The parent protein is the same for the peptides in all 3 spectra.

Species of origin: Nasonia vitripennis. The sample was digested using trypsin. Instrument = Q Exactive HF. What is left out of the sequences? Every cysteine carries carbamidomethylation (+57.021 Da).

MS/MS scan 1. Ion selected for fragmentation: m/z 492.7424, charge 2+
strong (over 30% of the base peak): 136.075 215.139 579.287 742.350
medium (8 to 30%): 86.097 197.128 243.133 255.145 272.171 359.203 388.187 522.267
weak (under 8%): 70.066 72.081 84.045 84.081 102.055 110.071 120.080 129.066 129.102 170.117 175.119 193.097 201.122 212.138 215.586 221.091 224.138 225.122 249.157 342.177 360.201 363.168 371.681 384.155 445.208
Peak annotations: {"y(1) +R": 175.119, "y(2) +P": 272.171, "y(3) +S": 359.203, "y(4) +Y": 522.267, "y(5) +G": 579.287, "y(6) +Y": 742.350, "y(6)^2+": 371.681, "b(2) +EI": 243.133, "y(2)-NH3": 255.145, "y(3)-NH3": 342.177, "y(6)-NH3^2+": 363.168, "b(2)-H2O": 225.122, "b(3)-H2O": 388.187, "b(4)-H2O": 445.208, "a(1)": 102.055, "a(2)": 215.139, "internal YG-CO": 193.097, "internal YG": 221.091, "internal YGY": 384.155, "imm(P)": 70.066, "imm(E-H2O)": 84.045, "imm(L/I)": 86.097, "imm(Y)": 136.075}
Peptide: EIYGYSPR
ID confidence: confident, 99%

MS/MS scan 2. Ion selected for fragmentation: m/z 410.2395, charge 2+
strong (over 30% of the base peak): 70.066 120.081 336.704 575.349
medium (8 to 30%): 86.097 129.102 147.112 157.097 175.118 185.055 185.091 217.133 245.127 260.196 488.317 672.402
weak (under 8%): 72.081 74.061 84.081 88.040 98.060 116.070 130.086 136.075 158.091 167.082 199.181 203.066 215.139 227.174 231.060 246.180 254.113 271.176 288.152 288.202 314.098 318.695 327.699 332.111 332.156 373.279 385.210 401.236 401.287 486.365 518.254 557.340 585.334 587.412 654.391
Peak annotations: {"y(1) +R": 175.118, "y(2) +L": 288.202, "y(3) +L": 401.287, "y(4) +S": 488.317, "y(5) +S": 575.349, "y(6) +P": 672.402, "y(6)^2+": 336.704, "b(2) +FP": 245.127, "b(3) +S": 332.156, "y(1)-NH3": 158.091, "y(2)-NH3": 271.176, "y(5)-H2O": 557.340, "y(6)-H2O": 654.391, "y(6)-H2O^2+": 327.699, "a(2)": 217.133, "p-H2O^2+": 401.236, "internal PS-CO": 157.097, "internal PS-H2O": 167.082, "internal PS": 185.091, "internal LL-CO": 199.181, "internal LL": 227.174, "internal SSL": 288.152, "internal PSSL": 385.210, "imm(P)": 70.066, "imm(L/I)": 86.097, "imm(F)": 120.081}
Peptide: FPSSLLR
ID confidence: confident, 99%

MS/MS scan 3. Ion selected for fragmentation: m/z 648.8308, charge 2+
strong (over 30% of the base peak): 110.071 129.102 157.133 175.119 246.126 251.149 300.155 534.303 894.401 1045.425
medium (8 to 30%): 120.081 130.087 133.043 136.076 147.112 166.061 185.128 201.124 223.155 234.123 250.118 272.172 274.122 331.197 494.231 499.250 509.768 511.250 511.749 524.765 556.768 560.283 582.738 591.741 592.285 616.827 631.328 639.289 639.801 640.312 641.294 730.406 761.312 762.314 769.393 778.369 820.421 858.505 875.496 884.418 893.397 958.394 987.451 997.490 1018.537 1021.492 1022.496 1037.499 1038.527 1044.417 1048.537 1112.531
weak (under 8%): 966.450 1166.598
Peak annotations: {"y(1) +K": 147.112, "y(3) +PS": 331.197, "y(5) +M[+15.9949]Y": 641.294, "y(6) +K": 769.393, "y(7) +D": 884.418, "y(8) +I": 997.490, "y(8)^2+": 499.250, "y(9) +D": 1112.531, "y(9)^2+": 556.768, "y(10)^2+ +A": 592.285, "b(2) +LA": 185.128, "b(3) +D": 300.155, "b(8)": 966.450, "y(1)-H2O": 129.102, "y(1)-NH3": 130.087, "y(7)-CH4SO": 820.421, "y(9)-CH4SO^2+": 524.765, "y(10)-CH4SO^2+": 560.283, "a(2)": 157.133, "p-CH4SO^2+": 616.827, "p-NH3^2+": 640.312, "imm(Y)": 136.076}
Peptide: LADIDKM[+15.9949]YPSK
ID confidence: confident, 99%

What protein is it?
Myofilin (100120906, A0A7M7H4W4).

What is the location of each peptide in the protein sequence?
EIYGYSPR (93-100), LADIDKMYPSK (132-142), FPSSLLR (173-179).

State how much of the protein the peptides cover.
The covered part amounts to 26 of 276 residues (9%).